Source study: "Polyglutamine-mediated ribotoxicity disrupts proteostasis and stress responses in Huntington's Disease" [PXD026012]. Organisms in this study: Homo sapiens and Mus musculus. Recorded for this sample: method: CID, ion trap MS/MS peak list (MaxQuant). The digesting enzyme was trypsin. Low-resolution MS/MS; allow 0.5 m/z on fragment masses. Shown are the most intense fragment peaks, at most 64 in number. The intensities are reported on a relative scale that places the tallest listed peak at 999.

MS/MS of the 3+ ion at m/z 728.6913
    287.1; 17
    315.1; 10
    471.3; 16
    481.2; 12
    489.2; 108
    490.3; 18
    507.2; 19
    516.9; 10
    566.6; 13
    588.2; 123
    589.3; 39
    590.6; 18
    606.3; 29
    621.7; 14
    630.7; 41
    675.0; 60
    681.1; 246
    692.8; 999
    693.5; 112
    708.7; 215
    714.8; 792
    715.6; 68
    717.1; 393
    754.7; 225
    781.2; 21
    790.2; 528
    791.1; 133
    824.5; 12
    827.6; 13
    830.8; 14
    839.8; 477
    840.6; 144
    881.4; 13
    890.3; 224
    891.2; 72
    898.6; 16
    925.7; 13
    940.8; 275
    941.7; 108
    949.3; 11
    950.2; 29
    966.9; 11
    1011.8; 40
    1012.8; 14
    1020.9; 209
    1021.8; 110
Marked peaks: y12++ 630.7; y13++ 681.1; y14++ 754.7; y15++ 790.2; y16++ 839.8; y17++ 890.3; y18++ 940.8; y19++ 1020.9; b5 606.3; y15-H2O++ 781.2; b4-H2O 489.2; b5-H2O 588.2; b4-H2O isotope 490.3; b5-H2O isotope 589.3
Peptide call: (carb)-TC(cam)TTVAFTQVNSEDKGALAK [90%]
Formula: C91H150N26O34S; Monoisotopic mass: 2183.0528 Da; Precursor mass error: -0.4 ppm; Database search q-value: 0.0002; Order taken from the database: Q9-K20